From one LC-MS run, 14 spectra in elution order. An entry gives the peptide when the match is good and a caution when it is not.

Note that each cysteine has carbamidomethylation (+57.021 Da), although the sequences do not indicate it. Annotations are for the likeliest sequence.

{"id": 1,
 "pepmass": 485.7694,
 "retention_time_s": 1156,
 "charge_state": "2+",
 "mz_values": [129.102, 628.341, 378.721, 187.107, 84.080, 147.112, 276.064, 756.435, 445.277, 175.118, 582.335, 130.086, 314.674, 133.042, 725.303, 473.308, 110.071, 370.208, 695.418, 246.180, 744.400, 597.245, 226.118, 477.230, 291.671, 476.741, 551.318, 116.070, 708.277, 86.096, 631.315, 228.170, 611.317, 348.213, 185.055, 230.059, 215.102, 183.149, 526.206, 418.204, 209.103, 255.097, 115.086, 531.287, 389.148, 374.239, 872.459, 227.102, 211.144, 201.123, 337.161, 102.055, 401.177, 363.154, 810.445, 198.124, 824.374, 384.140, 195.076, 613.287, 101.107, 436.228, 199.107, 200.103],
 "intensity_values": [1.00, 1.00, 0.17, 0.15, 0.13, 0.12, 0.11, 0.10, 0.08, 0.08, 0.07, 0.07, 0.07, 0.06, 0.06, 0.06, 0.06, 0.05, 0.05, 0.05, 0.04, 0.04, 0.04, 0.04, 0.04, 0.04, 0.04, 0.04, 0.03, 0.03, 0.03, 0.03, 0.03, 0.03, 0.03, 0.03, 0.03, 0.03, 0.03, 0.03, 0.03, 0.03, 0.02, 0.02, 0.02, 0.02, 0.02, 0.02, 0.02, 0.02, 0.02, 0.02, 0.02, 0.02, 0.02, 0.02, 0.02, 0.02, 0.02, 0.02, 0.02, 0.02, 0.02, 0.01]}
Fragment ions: 175.118 = y1, 418.204 = y3, 531.287 = y4, 628.341 = y5, 314.674 = y5(2+), 756.435 = y6, 378.721 = y6(2+), 215.102 = b2, 401.177 = y3-17, 611.317 = y5-17, 370.208 = y6-17(2+), 187.107 = a2, 84.080 = imm. K-17, 86.096 = imm. L/I, 101.107 = imm. K, 102.055 = imm. E
Sequence: DVKPINER - more likely than not, 80%
Likely interfering peptide: CDLHAQVK (2+, m/z 485.74): 147.112 = y1, 246.180 = y2, 276.064 = b2, 374.239 = y3, 389.148 = b3, 445.277 = y4, 526.206 = b4, 582.335 = y5, 597.245 = b5, 695.418 = y6, 725.303 = b6, 810.445 = y7, 824.374 = b7

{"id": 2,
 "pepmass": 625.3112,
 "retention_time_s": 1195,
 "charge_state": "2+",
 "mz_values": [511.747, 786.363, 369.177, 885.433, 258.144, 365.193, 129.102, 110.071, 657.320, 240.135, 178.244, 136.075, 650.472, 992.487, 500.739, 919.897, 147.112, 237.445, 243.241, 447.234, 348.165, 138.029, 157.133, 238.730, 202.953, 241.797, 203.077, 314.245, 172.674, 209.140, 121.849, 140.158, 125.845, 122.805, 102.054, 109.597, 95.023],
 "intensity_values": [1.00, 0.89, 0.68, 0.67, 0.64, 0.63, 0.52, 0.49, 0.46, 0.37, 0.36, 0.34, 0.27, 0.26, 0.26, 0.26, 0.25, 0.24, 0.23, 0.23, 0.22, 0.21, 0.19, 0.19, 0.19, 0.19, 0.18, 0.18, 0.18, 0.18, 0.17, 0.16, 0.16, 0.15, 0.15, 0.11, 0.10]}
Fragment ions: -
Sequence: no confident match

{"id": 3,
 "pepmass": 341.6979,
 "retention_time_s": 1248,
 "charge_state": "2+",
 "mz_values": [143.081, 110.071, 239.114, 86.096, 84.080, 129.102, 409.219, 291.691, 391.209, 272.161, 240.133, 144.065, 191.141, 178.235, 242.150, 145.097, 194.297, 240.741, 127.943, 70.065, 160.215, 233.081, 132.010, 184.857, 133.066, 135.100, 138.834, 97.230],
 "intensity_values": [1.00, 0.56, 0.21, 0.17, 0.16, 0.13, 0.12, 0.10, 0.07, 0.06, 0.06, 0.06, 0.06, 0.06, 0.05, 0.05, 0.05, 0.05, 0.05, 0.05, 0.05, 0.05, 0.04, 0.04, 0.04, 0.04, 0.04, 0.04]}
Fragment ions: -
Sequence: no confident match

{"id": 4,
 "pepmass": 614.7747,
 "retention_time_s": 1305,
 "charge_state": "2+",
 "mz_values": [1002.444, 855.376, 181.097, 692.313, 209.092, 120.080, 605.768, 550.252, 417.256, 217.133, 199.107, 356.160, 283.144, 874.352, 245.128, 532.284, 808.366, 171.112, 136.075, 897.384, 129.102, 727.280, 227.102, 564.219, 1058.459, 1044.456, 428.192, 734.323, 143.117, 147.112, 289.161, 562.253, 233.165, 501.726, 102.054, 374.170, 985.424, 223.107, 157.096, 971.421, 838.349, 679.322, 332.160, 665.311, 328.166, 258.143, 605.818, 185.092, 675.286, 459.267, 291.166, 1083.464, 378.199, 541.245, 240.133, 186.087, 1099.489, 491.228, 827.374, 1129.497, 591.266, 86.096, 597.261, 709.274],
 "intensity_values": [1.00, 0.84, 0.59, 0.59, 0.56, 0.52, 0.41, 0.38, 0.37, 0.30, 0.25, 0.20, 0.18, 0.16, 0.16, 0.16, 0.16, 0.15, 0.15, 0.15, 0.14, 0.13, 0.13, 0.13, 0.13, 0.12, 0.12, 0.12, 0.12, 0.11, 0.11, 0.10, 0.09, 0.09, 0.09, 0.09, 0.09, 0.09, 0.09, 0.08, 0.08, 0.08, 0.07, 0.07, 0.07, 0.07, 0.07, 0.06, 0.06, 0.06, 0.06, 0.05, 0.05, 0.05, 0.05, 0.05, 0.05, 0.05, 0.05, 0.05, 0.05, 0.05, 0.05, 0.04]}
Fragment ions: -
Sequence: unknown

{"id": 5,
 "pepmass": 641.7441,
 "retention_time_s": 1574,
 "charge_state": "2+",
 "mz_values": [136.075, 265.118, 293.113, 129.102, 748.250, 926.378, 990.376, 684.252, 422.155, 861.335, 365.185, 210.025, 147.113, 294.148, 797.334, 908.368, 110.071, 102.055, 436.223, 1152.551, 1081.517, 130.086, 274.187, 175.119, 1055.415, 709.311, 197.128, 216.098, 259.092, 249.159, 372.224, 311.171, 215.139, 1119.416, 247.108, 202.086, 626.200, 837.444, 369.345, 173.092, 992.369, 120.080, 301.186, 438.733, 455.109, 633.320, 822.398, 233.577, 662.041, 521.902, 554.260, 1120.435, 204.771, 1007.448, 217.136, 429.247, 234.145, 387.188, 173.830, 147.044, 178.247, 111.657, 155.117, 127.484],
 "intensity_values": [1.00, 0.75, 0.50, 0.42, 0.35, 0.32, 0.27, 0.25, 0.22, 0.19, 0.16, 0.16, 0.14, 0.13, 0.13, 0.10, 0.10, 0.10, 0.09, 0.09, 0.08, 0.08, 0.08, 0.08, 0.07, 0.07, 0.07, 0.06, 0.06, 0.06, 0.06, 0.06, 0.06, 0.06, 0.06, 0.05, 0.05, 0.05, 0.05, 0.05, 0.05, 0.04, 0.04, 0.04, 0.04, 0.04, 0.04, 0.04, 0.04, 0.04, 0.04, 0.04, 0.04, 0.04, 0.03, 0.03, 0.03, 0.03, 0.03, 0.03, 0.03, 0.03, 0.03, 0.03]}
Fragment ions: -
Sequence: none found

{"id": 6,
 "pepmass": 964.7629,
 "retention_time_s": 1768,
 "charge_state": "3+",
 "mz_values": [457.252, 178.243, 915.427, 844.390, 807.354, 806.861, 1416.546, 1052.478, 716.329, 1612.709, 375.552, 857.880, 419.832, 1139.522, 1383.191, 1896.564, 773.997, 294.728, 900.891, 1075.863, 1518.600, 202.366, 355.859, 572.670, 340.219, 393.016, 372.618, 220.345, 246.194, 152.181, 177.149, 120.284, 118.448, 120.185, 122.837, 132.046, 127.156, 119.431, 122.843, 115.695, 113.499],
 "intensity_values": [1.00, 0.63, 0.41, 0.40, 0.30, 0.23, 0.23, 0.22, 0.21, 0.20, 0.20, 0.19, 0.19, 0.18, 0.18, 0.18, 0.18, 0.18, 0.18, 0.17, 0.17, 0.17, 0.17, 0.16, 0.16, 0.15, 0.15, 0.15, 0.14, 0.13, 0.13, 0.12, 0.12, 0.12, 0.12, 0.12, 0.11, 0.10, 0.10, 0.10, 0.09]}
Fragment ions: -
Sequence: unidentified

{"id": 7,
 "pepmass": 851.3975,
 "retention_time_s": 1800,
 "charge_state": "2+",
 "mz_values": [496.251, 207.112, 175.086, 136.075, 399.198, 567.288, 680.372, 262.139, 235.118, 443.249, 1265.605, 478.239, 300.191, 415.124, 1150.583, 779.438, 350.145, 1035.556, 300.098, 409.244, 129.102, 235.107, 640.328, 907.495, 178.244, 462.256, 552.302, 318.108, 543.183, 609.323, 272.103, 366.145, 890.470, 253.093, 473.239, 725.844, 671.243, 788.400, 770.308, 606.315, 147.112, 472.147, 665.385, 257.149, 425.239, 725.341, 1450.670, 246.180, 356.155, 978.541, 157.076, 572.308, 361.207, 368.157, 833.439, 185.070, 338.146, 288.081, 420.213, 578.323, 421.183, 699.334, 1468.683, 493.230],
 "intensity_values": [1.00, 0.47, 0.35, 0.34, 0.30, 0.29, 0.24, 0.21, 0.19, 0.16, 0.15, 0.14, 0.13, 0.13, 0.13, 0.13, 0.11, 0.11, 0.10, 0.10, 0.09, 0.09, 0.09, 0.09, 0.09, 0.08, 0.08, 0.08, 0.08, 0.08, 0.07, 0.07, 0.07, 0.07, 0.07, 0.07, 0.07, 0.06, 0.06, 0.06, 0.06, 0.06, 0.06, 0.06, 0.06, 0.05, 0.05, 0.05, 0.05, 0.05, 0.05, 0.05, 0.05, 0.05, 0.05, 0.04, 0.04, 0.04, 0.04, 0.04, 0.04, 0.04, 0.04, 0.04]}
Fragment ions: -
Sequence: no reliable match

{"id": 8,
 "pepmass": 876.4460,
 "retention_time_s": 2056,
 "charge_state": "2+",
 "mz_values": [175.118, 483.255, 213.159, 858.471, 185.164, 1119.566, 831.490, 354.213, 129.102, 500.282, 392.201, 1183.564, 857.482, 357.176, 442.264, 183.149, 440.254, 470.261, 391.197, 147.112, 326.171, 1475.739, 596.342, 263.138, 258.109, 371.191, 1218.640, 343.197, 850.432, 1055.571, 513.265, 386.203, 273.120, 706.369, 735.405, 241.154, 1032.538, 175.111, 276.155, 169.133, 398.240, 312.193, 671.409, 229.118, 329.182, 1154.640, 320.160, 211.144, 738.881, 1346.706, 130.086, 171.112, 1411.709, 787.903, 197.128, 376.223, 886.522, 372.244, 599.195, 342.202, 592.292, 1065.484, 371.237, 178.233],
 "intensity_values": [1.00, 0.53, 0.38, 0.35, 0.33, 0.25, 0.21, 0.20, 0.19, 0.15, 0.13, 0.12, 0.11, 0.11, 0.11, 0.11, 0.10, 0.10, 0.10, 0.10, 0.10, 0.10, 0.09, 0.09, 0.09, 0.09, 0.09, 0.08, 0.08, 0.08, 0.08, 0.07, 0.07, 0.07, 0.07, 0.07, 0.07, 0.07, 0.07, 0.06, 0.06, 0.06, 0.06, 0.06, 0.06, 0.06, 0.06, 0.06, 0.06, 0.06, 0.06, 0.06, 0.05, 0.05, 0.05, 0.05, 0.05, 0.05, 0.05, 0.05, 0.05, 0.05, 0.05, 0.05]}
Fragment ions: -
Sequence: no peptide assigned

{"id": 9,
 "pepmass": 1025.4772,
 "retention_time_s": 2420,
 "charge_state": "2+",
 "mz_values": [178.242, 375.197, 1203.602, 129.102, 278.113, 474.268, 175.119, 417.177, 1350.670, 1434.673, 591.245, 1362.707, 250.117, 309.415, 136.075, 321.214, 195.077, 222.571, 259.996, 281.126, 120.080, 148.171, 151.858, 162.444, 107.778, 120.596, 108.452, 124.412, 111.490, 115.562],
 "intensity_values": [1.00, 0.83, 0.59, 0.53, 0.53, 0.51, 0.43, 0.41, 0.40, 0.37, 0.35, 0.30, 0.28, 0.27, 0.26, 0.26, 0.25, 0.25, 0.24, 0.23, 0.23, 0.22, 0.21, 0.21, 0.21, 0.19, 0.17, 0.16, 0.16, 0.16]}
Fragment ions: -
Sequence: no confident match

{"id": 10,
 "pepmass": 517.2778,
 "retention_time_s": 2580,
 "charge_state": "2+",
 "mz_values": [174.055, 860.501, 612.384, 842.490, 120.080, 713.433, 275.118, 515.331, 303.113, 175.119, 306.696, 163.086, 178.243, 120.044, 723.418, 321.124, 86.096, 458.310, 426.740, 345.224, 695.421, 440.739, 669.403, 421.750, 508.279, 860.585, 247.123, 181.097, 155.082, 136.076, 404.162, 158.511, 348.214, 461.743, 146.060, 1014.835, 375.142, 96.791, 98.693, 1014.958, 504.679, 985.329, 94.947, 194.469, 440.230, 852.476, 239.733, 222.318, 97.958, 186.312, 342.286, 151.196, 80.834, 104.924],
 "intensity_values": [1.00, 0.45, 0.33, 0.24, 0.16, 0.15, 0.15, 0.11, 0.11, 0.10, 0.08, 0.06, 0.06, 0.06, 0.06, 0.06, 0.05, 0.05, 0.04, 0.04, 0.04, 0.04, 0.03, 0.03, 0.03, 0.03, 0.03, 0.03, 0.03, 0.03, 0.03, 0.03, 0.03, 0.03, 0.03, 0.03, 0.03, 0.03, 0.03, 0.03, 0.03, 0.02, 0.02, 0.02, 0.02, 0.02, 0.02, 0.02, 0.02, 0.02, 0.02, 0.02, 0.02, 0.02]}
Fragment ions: -
Sequence: no reliable match

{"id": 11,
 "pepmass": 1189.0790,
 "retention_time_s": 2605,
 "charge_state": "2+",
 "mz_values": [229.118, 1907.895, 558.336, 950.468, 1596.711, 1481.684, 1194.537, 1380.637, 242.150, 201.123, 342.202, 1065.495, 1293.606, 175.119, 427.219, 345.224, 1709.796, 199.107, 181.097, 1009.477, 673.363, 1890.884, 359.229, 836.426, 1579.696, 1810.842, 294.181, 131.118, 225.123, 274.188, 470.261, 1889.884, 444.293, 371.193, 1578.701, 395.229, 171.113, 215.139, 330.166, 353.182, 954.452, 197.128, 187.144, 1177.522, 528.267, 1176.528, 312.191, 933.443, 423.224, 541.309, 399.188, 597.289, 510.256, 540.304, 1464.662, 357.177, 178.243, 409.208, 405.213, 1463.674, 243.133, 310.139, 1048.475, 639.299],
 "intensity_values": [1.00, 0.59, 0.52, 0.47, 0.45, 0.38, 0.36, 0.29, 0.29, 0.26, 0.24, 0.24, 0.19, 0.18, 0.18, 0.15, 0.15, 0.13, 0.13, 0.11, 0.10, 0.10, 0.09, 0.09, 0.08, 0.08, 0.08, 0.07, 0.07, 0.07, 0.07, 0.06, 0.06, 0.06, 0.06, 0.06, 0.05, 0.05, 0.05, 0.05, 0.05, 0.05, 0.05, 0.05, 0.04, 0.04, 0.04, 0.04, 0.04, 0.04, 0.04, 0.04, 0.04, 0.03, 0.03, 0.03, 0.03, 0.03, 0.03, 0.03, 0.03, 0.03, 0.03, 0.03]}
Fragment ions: 175.119 = y1, 1194.537 = y11, 1810.842 = y16, 1907.895 = y17, 954.452 = y17(2+), 243.133 = b2, 357.177 = b3, 470.261 = b4, 1176.528 = y11-18, 1177.522 = y11-17, 1889.884 = y17-18, 1890.884 = y17-17, 225.123 = b2-18, 215.139 = a2
Sequence: IENLPIPFVCCASDIVSGTER - about even, 60% / IENLPIPFCVCASDIVSGTER - less likely, 20%
These differ by one swap of neighbours.

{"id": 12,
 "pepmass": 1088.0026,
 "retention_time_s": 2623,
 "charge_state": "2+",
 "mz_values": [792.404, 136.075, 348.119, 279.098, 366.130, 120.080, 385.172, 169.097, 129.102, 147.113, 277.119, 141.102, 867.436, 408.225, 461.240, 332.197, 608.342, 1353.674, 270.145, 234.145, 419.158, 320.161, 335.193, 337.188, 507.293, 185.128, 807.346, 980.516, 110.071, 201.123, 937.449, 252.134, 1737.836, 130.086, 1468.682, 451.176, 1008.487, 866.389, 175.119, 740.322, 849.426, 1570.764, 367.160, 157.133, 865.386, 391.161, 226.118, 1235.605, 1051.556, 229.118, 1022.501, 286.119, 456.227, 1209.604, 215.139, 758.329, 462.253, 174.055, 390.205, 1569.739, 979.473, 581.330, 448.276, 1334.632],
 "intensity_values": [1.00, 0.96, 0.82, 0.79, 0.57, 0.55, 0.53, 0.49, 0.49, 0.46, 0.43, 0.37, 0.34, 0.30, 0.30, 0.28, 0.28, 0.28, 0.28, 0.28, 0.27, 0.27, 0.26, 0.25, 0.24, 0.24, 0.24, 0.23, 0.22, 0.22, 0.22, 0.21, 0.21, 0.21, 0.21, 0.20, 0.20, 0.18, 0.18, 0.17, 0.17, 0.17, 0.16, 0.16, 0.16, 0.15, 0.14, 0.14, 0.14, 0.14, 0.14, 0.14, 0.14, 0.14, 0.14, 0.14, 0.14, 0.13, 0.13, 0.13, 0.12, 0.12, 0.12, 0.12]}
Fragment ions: -
Sequence: no reliable match

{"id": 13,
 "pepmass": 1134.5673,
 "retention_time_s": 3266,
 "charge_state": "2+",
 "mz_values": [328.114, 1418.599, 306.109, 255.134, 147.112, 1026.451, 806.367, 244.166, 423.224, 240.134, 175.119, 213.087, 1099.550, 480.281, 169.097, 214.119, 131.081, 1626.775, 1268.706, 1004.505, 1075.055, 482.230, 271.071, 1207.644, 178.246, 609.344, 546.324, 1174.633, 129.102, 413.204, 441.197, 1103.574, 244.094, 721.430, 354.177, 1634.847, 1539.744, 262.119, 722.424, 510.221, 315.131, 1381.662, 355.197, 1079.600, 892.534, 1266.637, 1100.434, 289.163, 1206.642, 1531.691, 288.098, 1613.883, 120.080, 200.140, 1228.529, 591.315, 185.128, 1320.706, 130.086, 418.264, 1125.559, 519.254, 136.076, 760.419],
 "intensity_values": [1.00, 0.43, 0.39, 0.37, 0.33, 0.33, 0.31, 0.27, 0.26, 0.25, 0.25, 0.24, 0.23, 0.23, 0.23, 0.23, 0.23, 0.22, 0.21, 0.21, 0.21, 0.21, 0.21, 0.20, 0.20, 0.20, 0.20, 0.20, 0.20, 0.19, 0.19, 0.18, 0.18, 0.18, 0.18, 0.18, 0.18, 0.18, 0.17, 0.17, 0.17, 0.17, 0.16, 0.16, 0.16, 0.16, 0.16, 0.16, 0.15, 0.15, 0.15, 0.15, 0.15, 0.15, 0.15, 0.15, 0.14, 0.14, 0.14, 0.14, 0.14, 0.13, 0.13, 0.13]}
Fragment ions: -
Sequence: no peptide assigned

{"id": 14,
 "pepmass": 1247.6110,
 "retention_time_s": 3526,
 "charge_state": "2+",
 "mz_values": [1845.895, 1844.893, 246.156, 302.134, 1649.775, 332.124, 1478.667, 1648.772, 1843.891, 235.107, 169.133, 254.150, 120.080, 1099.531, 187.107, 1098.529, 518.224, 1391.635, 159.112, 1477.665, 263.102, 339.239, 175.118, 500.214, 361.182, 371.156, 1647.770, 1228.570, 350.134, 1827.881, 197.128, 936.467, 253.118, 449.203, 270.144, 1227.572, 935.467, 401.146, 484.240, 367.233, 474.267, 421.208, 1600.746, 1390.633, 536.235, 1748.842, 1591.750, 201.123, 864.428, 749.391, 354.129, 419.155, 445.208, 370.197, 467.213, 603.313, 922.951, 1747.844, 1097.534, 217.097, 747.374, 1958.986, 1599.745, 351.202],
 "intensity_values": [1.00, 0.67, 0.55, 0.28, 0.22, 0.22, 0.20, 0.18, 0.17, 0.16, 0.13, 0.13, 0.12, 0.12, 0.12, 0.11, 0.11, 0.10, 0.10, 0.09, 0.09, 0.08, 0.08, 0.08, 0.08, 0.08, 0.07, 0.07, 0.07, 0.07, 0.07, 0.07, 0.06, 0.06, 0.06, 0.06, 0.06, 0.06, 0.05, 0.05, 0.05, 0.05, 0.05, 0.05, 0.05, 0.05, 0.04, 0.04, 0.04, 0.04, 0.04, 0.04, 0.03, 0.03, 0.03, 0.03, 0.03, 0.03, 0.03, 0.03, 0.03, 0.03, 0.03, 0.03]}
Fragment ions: -
Sequence: no peptide assigned
Part of the spectrum fits: SVDFSIPVGLSYEYANFQLDAR (2+, m/z 1246.11): 175.118 = y1, 187.107 = b2, 246.156 = y2, 302.134 = b3, 361.182 = y3, 449.203 = b4, 474.267 = y4, 536.235 = b5, 749.391 = y6, 1097.534 = y9

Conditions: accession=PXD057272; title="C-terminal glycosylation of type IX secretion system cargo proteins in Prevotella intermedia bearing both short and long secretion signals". organism=Prevotella intermedia ATCC 25611 = DSM 20706. Experimental condition: strain: ATCC 25611; medium: brain-heart infusion and tryptic soy broth with hemin, vitamin K and cysteine; time: 24 h growth. Protein cleavage by trypsin. Instrument for these spectra: Orbitrap Fusion Lumos.